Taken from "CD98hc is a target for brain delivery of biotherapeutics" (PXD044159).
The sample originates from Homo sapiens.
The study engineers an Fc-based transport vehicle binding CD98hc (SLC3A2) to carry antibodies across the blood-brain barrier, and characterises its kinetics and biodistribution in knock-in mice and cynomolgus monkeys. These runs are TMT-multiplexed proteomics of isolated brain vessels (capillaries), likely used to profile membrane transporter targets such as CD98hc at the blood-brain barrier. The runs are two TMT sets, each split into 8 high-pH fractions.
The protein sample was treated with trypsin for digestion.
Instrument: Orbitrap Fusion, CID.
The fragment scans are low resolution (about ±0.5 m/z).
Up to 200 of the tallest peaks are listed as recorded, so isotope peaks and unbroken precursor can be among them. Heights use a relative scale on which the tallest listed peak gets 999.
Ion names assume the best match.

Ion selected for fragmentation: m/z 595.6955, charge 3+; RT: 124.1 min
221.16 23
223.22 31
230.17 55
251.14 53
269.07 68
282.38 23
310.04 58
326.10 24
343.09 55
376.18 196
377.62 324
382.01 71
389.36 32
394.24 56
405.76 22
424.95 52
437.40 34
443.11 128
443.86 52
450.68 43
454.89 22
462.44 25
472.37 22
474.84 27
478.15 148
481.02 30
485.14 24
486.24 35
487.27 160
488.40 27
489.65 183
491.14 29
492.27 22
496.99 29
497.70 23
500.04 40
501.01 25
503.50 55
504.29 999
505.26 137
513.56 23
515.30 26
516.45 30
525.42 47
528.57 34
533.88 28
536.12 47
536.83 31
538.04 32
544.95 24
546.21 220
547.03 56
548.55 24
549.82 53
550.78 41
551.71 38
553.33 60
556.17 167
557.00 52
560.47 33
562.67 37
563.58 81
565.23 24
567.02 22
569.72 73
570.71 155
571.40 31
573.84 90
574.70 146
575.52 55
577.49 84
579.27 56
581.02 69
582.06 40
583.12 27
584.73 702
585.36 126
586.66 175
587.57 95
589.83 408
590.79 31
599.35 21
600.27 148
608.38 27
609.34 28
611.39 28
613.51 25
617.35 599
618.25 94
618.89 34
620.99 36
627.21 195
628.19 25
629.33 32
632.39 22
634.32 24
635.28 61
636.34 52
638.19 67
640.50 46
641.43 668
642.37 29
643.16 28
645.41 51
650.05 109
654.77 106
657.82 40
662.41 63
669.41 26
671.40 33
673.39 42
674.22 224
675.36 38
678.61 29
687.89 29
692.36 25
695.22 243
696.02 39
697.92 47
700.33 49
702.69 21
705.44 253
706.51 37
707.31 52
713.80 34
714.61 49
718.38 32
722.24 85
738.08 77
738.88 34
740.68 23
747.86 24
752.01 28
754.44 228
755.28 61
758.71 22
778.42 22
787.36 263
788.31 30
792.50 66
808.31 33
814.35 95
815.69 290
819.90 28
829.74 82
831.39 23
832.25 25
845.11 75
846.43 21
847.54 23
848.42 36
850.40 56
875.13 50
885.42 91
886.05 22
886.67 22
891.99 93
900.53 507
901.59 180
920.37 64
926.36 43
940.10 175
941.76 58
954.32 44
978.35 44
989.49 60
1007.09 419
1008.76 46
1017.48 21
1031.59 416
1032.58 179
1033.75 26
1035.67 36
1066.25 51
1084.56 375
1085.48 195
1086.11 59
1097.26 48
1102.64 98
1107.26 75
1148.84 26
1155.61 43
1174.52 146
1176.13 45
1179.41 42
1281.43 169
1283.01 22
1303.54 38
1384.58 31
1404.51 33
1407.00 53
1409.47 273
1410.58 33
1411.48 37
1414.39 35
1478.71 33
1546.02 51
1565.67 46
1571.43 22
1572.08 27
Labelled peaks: [(504.29, "y2"), (584.73, "b8++"), (641.43, "b9++"), (617.35, "y3"), (900.53, "b6"), (1031.59, "b7"), (589.83, "prec-H2O+++"), (377.62, "y4++"), (787.36, "b5"), (705.44, "b10++"), (754.44, "y4"), (674.22, "b4"), (376.18, "y1"), (901.59, "b6 13C"), (1032.58, "b7 13C"), (556.17, "y7++"), (487.27, "y2-NH3"), (600.27, "y3-NH3"), (505.26, "y2 13C"), (443.11, "y5++"), (618.25, "y3 13C"), (885.42, "y5"), (722.24, "y10++"), (755.28, "y4 13C"), (675.36, "b4 13C"), (788.31, "b5 13C"), (488.40, "y2-NH3 13C")]
Shortlist:
#1 [+229.1629]-LTTELIMHIQK[+229.1629] - confident
Chemical formula: C75[13C]8H143N17[15N]2O21S | Calculated mass: 1784.0636 Da | Precursor mass error: +0.6 ppm | Explained intensity: 42% | Bonds covered: 8 of 10 | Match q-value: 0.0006 | Species: Homo sapiens | Precursor neutral mass: 1784.065 Da | Stretches of unproven order: T2-E4